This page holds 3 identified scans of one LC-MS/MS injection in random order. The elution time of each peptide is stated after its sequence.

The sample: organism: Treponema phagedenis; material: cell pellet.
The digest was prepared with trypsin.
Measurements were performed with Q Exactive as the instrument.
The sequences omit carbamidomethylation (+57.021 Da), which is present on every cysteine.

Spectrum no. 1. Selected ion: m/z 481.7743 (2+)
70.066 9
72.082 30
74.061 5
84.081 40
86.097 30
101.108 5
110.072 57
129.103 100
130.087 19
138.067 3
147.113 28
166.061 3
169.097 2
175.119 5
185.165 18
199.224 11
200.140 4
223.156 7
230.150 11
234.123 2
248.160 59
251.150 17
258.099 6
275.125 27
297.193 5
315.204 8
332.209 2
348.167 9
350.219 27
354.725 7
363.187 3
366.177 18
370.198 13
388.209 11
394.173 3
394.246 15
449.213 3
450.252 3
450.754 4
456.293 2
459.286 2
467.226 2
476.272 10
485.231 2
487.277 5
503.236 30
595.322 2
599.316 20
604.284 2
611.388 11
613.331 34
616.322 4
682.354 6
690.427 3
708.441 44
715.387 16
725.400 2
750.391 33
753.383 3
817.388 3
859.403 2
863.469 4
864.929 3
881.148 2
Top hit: VLHHLN[Deamidated]TK
Match confidence: secure, 99%
Peak labels: imm V (72.082), imm T (74.061), imm K-NH3 (84.081), imm L/I (86.097), imm K (101.108), imm H (110.072), y1-H2O (129.103), y1-NH3 (130.087), y1 (147.113), a2 (185.165), LH-CO internal (223.156), y2-H2O (230.150), y2 (248.160), LH internal (251.150), HH internal (275.125), b3-H2O (332.209), b3 (350.219), y3 (363.187), HLN[Deamidated] internal (366.177), LHH internal (388.209), a4 (459.286), HLN[Deamidated]T internal (467.226), y4 (476.272), b4 (487.277), HHLN[Deamidated] internal (503.236), y5-H2O (595.322), y5 (613.331), b6 (715.387), y6 (750.391), y7 (863.469)
RT (min): 15.7

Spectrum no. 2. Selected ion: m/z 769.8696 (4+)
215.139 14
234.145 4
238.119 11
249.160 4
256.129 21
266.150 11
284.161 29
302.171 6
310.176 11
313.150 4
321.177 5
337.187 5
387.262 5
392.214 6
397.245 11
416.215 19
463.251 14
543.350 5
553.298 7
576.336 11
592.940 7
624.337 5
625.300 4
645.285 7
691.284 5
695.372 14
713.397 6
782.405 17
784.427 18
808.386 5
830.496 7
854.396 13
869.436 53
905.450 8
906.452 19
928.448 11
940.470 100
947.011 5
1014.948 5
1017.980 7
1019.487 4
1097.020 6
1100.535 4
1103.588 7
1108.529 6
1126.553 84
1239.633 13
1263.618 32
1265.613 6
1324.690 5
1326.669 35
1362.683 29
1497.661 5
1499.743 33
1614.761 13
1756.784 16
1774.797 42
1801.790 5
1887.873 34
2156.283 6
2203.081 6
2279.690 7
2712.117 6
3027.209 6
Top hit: GIPASVSNSAGTFICN[Deamidated]HVCYGVAHLAASSK
Match confidence: secure, 98%
Peak labels: y2 (234.145), PAS-H2O internal (238.119), PAS internal (256.129), y3 (321.177), y4 (392.214), y5 (463.251), y6 (576.336), y7 (713.397), y8 (784.427), y18^2 (1017.980), y20^2 (1097.020), y11 (1103.588), y12 (1263.618), y13 (1362.683), y14 (1499.743), y15 (1614.761), y16-H2O (1756.784), y16 (1774.797), y17 (1887.873)
RT (min): 53.3

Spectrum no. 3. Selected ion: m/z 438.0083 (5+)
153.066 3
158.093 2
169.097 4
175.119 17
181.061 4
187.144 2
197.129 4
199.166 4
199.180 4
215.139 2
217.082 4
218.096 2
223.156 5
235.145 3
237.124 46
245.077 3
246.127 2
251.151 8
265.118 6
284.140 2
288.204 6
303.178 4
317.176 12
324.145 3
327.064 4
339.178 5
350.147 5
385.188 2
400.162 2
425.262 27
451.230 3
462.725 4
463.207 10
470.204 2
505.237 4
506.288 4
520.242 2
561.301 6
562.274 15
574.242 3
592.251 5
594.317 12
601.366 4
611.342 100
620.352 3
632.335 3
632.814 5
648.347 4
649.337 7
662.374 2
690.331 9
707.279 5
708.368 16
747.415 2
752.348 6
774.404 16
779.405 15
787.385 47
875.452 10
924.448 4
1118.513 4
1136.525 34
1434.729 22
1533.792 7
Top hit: NMDEYVGLKPDHPQSYHR
Match confidence: secure, 99%
Peak labels: y1-NH3 (158.093), y1 (175.119), a2 (218.096), PDH internal (350.147), y6-H2O^2 (385.188), y7^2 (462.725), y8^2 (520.242), y4 (562.274), y10^2 (632.814), y5 (690.331), y6 (787.385), y7 (924.448), y9-H2O (1118.513), y9 (1136.525), y12 (1434.729), y13 (1533.792)
RT (min): 33.4